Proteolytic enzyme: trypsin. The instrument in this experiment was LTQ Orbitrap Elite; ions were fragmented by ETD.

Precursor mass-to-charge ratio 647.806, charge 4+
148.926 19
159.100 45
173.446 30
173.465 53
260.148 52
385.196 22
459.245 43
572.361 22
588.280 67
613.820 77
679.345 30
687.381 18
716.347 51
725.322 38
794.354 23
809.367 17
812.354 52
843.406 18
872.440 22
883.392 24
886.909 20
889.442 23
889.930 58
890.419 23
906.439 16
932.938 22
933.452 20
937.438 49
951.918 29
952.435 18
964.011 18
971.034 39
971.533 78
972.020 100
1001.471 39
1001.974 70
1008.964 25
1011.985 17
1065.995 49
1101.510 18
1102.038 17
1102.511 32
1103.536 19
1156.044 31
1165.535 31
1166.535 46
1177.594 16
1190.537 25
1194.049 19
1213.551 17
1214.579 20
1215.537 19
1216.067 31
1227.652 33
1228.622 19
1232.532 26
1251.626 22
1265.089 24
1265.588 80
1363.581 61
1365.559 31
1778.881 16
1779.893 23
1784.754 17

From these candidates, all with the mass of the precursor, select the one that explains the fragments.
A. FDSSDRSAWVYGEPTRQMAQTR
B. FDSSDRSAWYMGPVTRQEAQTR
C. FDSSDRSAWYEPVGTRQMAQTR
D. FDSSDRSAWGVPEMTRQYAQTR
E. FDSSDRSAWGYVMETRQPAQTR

Choice B (FDSSDRSAWYMGPVTRQEAQTR).

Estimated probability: 99%
Marked peaks:
z1: 159.100
z2: 260.148
z4: 459.245
z5: 588.280
z11++: 613.820
z12++: 679.345
z6: 716.347
c6: 725.322
c7: 812.354
z7: 872.440
c8: 883.392
z15++: 889.442
z16++: 932.938
c16++: 937.438
c17++: 1001.471
c17++ iso1: 1001.974
c18++: 1065.995
c19++: 1101.510
c20++: 1165.535
c21++: 1216.067
z11+H: 1227.652
c10: 1232.532
c11: 1363.581